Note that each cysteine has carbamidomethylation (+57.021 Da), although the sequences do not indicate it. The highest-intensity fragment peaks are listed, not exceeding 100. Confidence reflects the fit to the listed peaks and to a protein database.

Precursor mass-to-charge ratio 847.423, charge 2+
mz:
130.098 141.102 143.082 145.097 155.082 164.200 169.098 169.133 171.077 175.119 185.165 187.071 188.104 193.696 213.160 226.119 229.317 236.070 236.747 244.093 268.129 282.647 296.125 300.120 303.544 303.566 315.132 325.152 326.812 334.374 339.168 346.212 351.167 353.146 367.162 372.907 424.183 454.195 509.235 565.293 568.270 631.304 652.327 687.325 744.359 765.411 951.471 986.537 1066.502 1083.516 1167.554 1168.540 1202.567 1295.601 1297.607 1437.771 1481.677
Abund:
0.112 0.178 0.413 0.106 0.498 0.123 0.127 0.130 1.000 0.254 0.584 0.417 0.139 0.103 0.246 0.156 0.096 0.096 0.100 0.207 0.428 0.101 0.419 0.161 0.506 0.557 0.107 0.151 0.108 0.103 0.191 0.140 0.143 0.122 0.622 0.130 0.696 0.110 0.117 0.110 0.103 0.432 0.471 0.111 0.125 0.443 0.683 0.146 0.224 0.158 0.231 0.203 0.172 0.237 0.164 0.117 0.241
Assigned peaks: 175.12: y1 +R | 565.29: y5 | 652.33: y6 +S | 765.41: y7 +I | 951.47: y9 +GE | 1066.50: y10 +D | 1167.55: y11 +T | 1295.60: y13 +GA | 1481.68: y15 +GE | 213.16: b2 +VL | 185.17: a2 | 244.09: int GEG | 315.13: int GEGA
Match: VLGEGATDGEISTTSTR
Conf.: 0.90
Could also be: none
Mods: none
Share of listed intensity explained: 28%
Backbone bonds with an ion: 9 of 16
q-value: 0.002
Protein match: Protein AMBP (AMBP, A0A5F5PEG5)
Taxon: Equus caballus
Residues whose order the peaks leave open: V1-L2, G3-E4, G5-A6, G9-E10, T13-T16

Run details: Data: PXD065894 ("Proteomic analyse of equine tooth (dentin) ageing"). Sample species: Equus caballus. Recorded for this sample: material: dentin. Protein cleavage by trypsin. Spectra were acquired on Q Exactive HF.